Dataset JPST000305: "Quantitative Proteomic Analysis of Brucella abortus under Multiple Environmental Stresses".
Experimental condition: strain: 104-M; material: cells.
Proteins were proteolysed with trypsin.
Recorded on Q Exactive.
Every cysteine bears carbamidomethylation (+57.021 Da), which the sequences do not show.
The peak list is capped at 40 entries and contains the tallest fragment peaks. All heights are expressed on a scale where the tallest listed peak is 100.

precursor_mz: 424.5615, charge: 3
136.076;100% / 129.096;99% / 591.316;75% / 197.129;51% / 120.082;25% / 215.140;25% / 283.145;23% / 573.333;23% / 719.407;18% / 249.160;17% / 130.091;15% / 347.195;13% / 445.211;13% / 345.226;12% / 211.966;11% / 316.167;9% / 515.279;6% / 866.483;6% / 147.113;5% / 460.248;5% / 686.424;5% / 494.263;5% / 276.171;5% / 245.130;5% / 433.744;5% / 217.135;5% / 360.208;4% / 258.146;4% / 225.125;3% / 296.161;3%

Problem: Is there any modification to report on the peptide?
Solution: No, there is none to report.

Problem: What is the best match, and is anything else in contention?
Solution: EIYFKPFAEK
Estimated confidence: almost certain

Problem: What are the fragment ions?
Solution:
120.082: F immonium
136.076: Y immonium
147.113: y1
215.140: a2
217.135: internal PF-CO
225.125: b2-H2O
245.130: internal PF
258.146: y2-H2O
276.171: internal FK
296.161: y5++
316.167: internal PFA
347.195: y3
360.208: y6++
433.744: y7++
445.211: internal PFAE
494.263: y4
515.279: y8++
591.316: y5
719.407: y6
866.483: y7

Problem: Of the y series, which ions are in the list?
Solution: y1, y3, y4, y5, y6, y7 and y8.

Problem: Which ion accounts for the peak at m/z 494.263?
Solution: The peak at m/z 494.263 is assigned to y4, which represents the last 4 residues (FAEK), charge 1+.

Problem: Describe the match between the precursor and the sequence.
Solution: The deviation from the calculated m/z of 424.5605 is +2.3 ppm.